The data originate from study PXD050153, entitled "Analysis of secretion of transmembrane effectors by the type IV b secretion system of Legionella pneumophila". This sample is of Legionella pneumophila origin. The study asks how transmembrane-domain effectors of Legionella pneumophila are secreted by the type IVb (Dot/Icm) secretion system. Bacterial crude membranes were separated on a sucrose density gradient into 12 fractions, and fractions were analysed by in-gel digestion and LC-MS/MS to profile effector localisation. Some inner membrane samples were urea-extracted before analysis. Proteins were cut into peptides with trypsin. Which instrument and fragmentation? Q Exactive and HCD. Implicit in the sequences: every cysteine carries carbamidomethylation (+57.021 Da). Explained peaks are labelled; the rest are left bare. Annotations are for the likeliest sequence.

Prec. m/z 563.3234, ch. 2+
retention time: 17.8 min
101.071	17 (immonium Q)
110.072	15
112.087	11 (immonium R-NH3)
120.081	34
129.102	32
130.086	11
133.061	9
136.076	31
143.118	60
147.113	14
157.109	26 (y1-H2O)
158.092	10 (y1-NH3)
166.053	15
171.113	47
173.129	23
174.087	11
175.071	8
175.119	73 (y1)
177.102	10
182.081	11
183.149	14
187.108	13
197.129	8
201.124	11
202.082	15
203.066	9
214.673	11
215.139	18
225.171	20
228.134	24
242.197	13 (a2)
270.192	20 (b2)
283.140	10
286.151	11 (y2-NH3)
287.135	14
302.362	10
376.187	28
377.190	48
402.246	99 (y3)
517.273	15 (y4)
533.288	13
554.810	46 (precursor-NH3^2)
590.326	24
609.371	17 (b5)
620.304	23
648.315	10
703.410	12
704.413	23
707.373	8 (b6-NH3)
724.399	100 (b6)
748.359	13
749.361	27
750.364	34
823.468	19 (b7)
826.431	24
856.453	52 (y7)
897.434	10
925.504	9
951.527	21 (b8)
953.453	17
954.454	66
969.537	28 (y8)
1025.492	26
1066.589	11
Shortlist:
* RIPLEDVQR (0.99)
Modified residues: none; Elemental formula: C48H84N16O15; Calculated mass: 1124.6302 Da; Bond coverage: 6 of 8; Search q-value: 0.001; Neutral mass: 1124.632 Da